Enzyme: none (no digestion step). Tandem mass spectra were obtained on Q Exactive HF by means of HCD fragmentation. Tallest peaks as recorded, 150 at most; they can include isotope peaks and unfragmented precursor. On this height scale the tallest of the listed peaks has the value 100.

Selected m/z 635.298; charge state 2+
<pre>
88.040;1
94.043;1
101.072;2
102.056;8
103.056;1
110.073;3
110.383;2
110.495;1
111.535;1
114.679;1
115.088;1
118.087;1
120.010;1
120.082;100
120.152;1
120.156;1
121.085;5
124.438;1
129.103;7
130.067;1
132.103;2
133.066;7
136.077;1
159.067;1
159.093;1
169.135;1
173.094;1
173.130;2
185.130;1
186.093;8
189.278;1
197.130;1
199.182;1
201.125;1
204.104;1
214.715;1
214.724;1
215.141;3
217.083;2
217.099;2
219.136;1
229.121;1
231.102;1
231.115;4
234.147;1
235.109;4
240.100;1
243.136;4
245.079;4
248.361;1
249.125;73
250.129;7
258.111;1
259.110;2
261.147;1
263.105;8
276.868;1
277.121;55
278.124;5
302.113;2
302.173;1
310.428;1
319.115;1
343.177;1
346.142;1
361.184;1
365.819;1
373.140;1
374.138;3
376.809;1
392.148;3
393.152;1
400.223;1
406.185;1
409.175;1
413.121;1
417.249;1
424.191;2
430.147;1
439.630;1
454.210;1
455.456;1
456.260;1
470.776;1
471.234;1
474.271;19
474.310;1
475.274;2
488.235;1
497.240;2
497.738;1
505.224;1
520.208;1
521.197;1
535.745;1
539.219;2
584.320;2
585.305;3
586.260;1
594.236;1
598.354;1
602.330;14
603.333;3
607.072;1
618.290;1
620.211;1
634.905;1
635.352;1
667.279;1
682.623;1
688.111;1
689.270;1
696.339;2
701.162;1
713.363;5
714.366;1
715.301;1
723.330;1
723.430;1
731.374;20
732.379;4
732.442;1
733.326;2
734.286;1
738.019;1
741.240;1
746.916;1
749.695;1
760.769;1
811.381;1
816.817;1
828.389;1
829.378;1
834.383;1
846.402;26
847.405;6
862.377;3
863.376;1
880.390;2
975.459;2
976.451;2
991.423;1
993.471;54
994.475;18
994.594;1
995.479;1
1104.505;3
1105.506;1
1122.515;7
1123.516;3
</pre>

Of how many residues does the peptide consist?
10 amino acid residues.

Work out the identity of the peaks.
120.082 F immonium, 249.125 a2, 277.121 b2, 993.471 y8, 846.402 y7, 731.374 y6, 474.271 y4, 994.475 y8 isotope, 602.330 y5, 102.056 E immonium, 186.093 int(QG), 263.105 int(FD), 1122.515 y9, 250.129 a2 isotope, 847.405 y7 isotope, 278.124 b2 isotope, 121.085 F immonium isotope, 713.363 y6-H2O, 732.379 y6 isotope, 243.136 y2-H2O, 245.079 int(DE), 235.109 int(FD-CO), 585.305 y5-NH3, 603.333 y5 isotope, 374.138 int(EFD-H2O), 1123.516 y9 isotope, 1104.505 y9-H2O, 392.148 int(EFD), 132.103 y1, 475.274 y4 isotope, 976.451 y8-NH3, 497.240 y8^2+, 259.110 b2-H2O, 584.320 y5-H2O, 101.072 Q immonium, 217.083 int(DE-CO), 975.459 y8-H2O, 424.191 b3, 539.219 b4, 417.249 y3, 829.378 y7-NH3, 258.111 int(EQ), 471.234 int(EQGR), 497.738 y8^2+ isotope, 400.223 y3-NH3, 520.208 int(FDEQ), 1105.506 y9-H2O isotope, 828.389 y7-H2O, 373.140 int(DEQ), 995.479 y8 2nd isotope, 88.040 D immonium, 240.100 int(EQ-H2O), 456.260 y4-H2O, 521.197 int(EFDE), 714.366 y6-H2O isotope, 393.152 int(EFD) isotope, 343.177 int(GRE), 488.235 y8-H2O^2+, 505.224 b8^2+, 261.147 y2

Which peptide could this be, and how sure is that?
FEFDEQGREL
Probability: 0.99

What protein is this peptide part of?
Elongator complex protein 1 (ELP1, O95163), residues 1246 to 1255.

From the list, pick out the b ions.
b2, b3, b4 and b8.

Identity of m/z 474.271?
The signal at m/z 474.271 corresponds to y4, namely the last 4 residues (GREL), charge 1+.

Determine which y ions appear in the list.
y1, y2, y3, y4, y5, y6, y7, y8 and y9.